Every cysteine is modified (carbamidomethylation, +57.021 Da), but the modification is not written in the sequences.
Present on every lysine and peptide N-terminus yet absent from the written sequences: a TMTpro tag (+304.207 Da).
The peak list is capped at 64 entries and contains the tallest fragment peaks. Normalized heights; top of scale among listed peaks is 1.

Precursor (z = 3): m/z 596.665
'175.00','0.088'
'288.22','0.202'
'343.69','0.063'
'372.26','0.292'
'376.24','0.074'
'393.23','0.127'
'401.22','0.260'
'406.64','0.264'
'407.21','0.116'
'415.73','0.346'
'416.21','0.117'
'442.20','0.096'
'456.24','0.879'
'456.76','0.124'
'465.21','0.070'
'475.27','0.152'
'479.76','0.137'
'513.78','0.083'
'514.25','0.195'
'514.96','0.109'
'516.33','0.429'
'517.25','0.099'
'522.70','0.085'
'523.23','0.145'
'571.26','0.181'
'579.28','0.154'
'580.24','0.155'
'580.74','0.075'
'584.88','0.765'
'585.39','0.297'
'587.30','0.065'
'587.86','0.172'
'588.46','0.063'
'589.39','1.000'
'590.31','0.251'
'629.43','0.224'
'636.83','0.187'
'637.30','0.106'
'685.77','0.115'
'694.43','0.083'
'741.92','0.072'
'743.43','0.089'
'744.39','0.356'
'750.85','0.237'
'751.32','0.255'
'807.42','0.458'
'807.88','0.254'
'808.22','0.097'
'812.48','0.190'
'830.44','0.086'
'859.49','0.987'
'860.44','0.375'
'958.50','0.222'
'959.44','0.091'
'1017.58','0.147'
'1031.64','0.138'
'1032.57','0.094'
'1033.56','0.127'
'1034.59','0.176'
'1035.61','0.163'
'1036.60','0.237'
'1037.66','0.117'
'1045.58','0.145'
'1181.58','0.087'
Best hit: AVNPGSVDDLDLLR (very strong, 99%)
Calculated monoisotopic mass: 1786.9750 Da; Explained intensity: 60%; Backbone bonds with an ion: 13 of 13; From protein: Acetoacetyl-CoA synthetase (KY5_1122c, A0A291Q302); Protein positions: 638-651; Taxon: Streptomyces formicae; Neutral mass: 1786.973 Da; Residues the ladder does not order: none
Explained peaks: {"175.00": "y1", "288.22": "y2", "343.69": "b4++", "376.24": "b1", "401.22": "y3", "415.73": "b6++", "456.24": "b7-H2O++", "465.21": "b7++", "475.27": "b2", "479.76": "y8++", "513.78": "b8-H2O++", "516.33": "y4", "517.25": "y4 iso1", "523.23": "y9++ or b8++", "580.24": "b9++", "589.39": "b3", "590.31": "b3 iso1", "629.43": "y5", "636.83": "b10++", "694.43": "b11++", "741.92": "b12-H2O++", "743.43": "b5", "744.39": "y6", "750.85": "b12++", "807.42": "b13++", "812.48": "b6-H2O", "830.44": "b6", "859.49": "y7", "860.44": "y7 iso1", "958.50": "y8", "959.44": "y8 iso1", "1045.58": "y9"}

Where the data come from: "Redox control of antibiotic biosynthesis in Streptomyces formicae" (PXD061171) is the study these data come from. Biological source: Streptomyces formicae. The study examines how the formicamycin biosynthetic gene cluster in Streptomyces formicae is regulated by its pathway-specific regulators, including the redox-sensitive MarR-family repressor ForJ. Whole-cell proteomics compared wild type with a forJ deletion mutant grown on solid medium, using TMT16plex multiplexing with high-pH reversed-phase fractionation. Experimental condition: material: whole-cell biomass; medium: SFM agar; time: 5 days growth. Protein digestion was performed with trypsin. Instrument: Orbitrap Eclipse; fragmentation: CID. Fragment m/z values are accurate only to about 0.5.